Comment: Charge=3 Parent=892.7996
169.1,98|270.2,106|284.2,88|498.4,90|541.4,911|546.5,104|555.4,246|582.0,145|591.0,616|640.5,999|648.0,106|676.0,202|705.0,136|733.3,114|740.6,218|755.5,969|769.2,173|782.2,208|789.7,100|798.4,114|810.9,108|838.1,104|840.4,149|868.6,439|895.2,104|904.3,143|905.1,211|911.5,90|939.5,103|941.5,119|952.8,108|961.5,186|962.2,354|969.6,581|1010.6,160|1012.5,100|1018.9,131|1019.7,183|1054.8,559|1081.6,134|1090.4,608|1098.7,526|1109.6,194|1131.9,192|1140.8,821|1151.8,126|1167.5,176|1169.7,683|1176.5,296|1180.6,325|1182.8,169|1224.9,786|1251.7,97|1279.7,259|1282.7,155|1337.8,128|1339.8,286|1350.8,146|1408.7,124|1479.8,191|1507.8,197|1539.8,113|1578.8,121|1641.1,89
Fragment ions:
y6: 640.5
y7: 755.5
y5: 541.4
y22++: 1140.8
y24++: 1224.9
y11: 1169.7
y21++: 1090.4
y9: 969.6
y20++: 1054.8
y10: 1098.7
y8: 868.6
y23++: 1176.5
y13: 1339.8
b18++: 905.1
b15: 1507.8
y22-H2O++: 1131.9
b19++ or y18++: 961.5
y17++: 904.3
b14++: 705.0
b20++ or y19++: 1018.9
b13: 1337.8
y11-H2O: 1151.8
b14: 1408.7
b16: 1578.8
y17-H2O++: 895.2
b25++ or y12-NH3: 1251.7
b5: 498.4
Leading candidate: LDPATAADDRPVDAVAETLDVPVLGR [0.99]
Molecular formula: C115H190N32O41
Theoretical neutral mass: 2675.3766 Da
Precursor mass error: +0.1 ppm
Intensity explained: 63%
Bond coverage: 15 of 25
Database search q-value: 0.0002
Observed mass: 2675.377 Da
Stretches of unproven order: L1-D2, A7-D9, R10-D13, P22-R26

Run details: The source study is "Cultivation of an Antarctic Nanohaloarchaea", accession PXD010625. The sample: run type: fraction series; organism: Candidatus Nanohaloarchaeum antarcticus with Halorubrum lacusprofundi (enrichment co-culture); material: cells (whole cell protein extract); extract: SDS-PAGE gel slice, in-gel trypsin digest; fraction: gel slice 95-175 kDa. Digestion protease: trypsin. The peptides were measured on Orbitrap Fusion Lumos. Fragments were measured at unit resolution, so match them within 0.5 m/z.